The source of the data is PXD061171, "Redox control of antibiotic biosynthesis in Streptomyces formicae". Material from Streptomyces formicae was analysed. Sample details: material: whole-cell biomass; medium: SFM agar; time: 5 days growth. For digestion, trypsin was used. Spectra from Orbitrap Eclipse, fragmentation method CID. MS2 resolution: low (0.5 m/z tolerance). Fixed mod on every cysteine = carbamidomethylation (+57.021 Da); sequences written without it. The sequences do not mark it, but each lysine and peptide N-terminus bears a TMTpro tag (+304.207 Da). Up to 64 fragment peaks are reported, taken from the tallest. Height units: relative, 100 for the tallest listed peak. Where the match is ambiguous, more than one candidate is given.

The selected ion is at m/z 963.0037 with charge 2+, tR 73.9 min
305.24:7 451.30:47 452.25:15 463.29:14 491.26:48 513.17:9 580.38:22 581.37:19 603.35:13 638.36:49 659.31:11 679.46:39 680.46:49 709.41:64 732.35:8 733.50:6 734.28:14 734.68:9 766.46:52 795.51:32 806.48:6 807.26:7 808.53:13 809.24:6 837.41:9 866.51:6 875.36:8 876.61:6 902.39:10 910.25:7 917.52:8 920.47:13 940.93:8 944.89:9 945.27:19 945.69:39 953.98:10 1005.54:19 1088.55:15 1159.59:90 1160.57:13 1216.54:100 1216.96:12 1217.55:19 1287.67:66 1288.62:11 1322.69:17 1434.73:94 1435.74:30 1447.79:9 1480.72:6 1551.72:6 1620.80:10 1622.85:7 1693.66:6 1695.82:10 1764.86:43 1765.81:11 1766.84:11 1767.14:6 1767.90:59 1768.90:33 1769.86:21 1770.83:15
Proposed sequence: WFAGPGPAAYGTAAQR
Probability correct: 99%
Modifications: only the fixed ones
Theoretical neutral mass: 1923.9916 Da
Error: +0.6 ppm
Matched intensity: 54%
Backbone bonds with an ion: 10 of 15
Species: Streptomyces formicae
Observed mass: 1923.993 Da
Order not fixed by the main ion series: P5-G6, P7-A8, A9-Y10, G11-T12, Q15-R16
Ions assigned: 1216.54 [y13], 1434.73 [y15], 1159.59 [y12], 1287.67 [y14], 709.41 [b3], 766.46 [b4 or y7], 638.36 [b2], 491.26 [b1], 1435.74 [y15 isotope], 580.38 [y12 2+], 1005.54 [y10], 1322.69 [b10], 1088.55 [b8], 463.29 [a1], 603.35 [y6], 1160.57 [y12 isotope], 920.47 [b6], 1288.62 [y14 isotope], 902.39 [b6-H2O], 953.98 [parent-H2O 2+], 837.41 [y8], 1622.85 [b14], 1480.72 [b12], 1551.72 [b13]